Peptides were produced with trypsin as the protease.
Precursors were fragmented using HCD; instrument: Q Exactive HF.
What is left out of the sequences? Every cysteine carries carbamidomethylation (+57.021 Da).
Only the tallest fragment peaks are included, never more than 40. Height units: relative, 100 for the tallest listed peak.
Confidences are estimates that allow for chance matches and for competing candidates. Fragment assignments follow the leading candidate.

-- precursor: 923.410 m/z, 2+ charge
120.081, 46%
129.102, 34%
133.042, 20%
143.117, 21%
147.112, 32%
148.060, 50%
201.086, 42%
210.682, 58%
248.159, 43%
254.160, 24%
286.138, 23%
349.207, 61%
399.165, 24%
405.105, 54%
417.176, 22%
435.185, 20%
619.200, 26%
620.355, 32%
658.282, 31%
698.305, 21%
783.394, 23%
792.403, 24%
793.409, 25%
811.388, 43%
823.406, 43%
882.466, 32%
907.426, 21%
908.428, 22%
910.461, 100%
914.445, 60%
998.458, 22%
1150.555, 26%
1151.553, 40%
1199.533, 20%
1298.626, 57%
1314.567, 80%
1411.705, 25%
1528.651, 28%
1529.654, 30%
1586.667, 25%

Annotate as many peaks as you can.
- y1 +E, 148.06
- b2 +RP, 254.16
- b6, 698.31
- b7 +I, 811.39
- b8 +V, 910.46
- b10 +CE, 1199.53
- b11 +D, 1314.57
- b13 +VD, 1528.65
- a7, 783.39
- a8, 882.47
- int. DGL, 286.14
- int. CED, 405.11
- imm(C(cam)), 133.04
- b13 isotope, 1529.65

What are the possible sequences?
1) RPGEEEIVCEDVDGLE [99%]